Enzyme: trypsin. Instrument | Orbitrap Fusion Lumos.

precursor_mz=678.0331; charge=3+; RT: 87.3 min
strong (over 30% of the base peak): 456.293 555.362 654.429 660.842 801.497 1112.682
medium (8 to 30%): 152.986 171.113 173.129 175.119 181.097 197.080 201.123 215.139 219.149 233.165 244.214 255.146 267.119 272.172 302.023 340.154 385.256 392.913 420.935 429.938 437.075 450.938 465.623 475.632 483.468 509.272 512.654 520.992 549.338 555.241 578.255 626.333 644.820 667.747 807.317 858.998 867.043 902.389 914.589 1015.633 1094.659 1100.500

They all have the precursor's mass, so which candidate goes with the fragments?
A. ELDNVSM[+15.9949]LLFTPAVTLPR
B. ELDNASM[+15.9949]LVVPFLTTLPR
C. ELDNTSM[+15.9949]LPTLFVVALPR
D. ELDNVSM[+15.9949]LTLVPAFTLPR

C fits best. Matching b and y ions: 3 for A, 3 for B, 11 for C and 3 for D.

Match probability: 99%
Assignments: {"y1 +R": 175.12, "y2 +P": 272.17, "y3 +L": 385.26, "y4 +A": 456.29, "y5 +V": 555.36, "y6 +V": 654.43, "y7 +F": 801.50, "y8 +L": 914.59, "y9 +T": 1015.63, "y10 +P": 1112.68, "b7": 807.32, "y2-NH3": 255.15, "b3-H2O": 340.15, "b5-H2O": 555.24, "b8-H2O": 902.39, "b10-H2O": 1100.50, "a2": 215.14, "internal-VA": 171.11}